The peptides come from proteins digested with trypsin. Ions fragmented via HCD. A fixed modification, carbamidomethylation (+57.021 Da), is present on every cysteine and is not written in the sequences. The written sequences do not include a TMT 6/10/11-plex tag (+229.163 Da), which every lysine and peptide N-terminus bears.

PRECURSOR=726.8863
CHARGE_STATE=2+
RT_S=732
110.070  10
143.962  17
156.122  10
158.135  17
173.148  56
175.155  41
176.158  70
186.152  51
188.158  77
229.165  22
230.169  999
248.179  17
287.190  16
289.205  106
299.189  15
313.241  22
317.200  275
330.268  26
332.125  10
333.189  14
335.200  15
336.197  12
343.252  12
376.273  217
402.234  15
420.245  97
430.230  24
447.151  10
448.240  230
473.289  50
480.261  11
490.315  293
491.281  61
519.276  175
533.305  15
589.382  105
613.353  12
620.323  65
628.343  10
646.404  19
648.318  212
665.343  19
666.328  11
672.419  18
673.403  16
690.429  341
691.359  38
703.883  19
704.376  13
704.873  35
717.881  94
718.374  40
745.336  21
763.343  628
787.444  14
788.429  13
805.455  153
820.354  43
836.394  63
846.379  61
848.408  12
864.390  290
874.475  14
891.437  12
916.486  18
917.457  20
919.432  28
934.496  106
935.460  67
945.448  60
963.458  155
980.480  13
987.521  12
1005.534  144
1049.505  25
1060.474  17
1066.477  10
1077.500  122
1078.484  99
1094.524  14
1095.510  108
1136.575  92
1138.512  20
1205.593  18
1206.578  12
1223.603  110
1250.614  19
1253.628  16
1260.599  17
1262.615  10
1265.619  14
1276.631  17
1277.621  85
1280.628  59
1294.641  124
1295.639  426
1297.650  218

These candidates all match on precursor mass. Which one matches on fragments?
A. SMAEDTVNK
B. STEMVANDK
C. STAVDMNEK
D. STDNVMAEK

A. b and y ions matched: 16 for A, 4 for B, 4 for C and 4 for D.

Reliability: 0.99
Marked peaks: 230.169 [whole tag], 289.205 [a1], 317.200 [b1], 332.125 [int MAE], 376.273 [y1], 420.245 [a2], 430.230 [b2-H2O], 447.151 [int MAED], 448.240 [b2], 473.289 [y2-NH3], 490.315 [y2], 491.281 [a3], 519.276 [b3], 589.382 [y3], 620.323 [a4], 648.318 [b4], 672.419 [y4-H2O], 673.403 [y4-NH3], 690.429 [y4], 717.881 [parent-H2O++], 718.374 [parent-NH3++], 745.336 [b5-H2O], 763.343 [b5], 787.444 [y5-H2O], 788.429 [y5-NH3], 805.455 [y5], 836.394 [a6], 846.379 [b6-H2O], 864.390 [b6], 916.486 [y6-H2O], 934.496 [y6], 935.460 [a7], 945.448 [b7-H2O], 963.458 [b7], 987.521 [y7-H2O], 1005.534 [y7], 1049.505 [a8], 1060.474 [b8-NH3], 1077.500 [b8], 1136.575 [y8]